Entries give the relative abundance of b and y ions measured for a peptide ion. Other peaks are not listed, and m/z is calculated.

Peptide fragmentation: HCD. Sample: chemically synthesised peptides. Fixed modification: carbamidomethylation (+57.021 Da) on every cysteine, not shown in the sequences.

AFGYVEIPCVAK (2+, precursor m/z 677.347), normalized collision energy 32
147.113|2 <y1>
218.150|4 <y2>
219.113|28 <b2>
276.134|35 <b3>
317.218|6 <y3>
439.198|6 <b4>
477.249|4 <y4>
538.266|1 <b5>
574.302|100 <y5>
667.309|2 <b6>
687.386|21 <y6>
816.428|39 <y7>
915.497|37 <y8>
1078.560|5 <y9>
1135.582|20 <y10>

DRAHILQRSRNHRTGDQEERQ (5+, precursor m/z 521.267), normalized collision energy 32
147.076|13 <y1>
240.619|17 <b4^2>
272.135|9 <b2>
297.161|4 <b5^2>
303.178|13 <y2>
353.703|4 <b6^2>
411.902|17 <b10^3>
432.220|43 <y3>
449.917|17 <b11^3>
457.212|4 <y11^3>
480.231|61 <b4>
561.263|26 <y4>
593.315|9 <b5>
600.326|9 <b15^3>
628.292|17 <y10^2>
638.669|17 <b16^3>
670.671|17 <y16^3>
685.314|9 <y11^2>
689.321|100 <y5>

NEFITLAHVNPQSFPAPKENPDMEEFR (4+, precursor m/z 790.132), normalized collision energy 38
175.119|44 <y1>
226.119|39 <y3^2>
244.093|100 <b2>
322.187|65 <y2>
391.161|67 <b3>
451.230|25 <y3>
462.200|9 <y7^2>
580.273|12 <y4>
647.790|11 <y10^2>
696.317|47 <y11^2>
711.313|79 <y5>
780.362|13 <y13^2>
826.340|14 <y6>
853.896|5 <y14^2>
923.393|76 <y7>
1009.967|8 <y17^2>
1037.436|42 <y8>
1139.584|5 <b10>
1166.478|52 <y9>
1294.573|16 <y10>
1391.626|47 <y11>
1462.663|8 <y12>
1559.716|37 <y13>

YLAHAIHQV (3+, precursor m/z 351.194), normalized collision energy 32
118.086|36 <y1>
243.129|13 <b4^2>
246.145|40 <y2>
277.155|15 <b2>
352.696|100 <y6^2>
383.204|98 <y3>
388.214|40 <y7^2>
444.756|11 <y8^2>
485.251|23 <b4>
496.288|19 <y4>
556.288|30 <b5>
567.325|62 <y5>
669.372|11 <b6>
704.384|25 <y6>
775.421|9 <y7>

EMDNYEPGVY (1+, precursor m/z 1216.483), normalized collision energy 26
281.150|5 <y2>
338.171|2 <y3>
376.117|1 <b3>
435.224|100 <y4>
490.160|4 <b4>
564.266|8 <y5>
653.224|18 <b5>
782.266|28 <b6>
879.319|1 <b7>
936.340|3 <b8>
1035.409|19 <b9>